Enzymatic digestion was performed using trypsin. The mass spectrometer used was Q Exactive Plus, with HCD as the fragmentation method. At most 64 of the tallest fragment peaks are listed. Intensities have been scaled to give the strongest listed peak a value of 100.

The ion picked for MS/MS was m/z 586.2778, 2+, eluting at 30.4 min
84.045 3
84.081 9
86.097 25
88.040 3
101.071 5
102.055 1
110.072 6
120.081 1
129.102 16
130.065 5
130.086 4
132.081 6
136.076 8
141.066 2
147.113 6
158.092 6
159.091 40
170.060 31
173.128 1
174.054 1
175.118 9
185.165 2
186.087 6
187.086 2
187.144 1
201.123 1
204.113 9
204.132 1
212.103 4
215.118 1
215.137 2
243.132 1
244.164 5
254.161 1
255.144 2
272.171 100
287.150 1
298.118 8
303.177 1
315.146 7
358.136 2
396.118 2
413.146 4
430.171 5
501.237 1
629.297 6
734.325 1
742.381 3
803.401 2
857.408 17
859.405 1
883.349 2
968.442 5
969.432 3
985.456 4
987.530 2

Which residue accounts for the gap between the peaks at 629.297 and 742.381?
Delta = 113.084; match: leucine or isoleucine (L/I) (residue mass 113.084).

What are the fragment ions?
175.118 = y1 +R, 272.171 = y2 +P, 501.237 = y4 +ND, 629.297 = y5 +Q, 742.381 = y6 +I, 857.408 = y7 +D, 315.146 = b2 +WQ, 430.171 = b3 +D, 158.092 = y1-NH3, 254.161 = y2-H2O, 255.144 = y2-NH3, 968.442 = y8-NH3, 298.118 = b2-NH3, 413.146 = b3-NH3, 883.349 = b7-NH3, 287.150 = a2, 358.136 = int QND, 84.045 = immonium Q-NH3, 86.097 = immonium L/I, 88.040 = immonium D, 101.071 = immonium Q, 159.091 = immonium W

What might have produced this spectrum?
WQDIQNDPR [99%]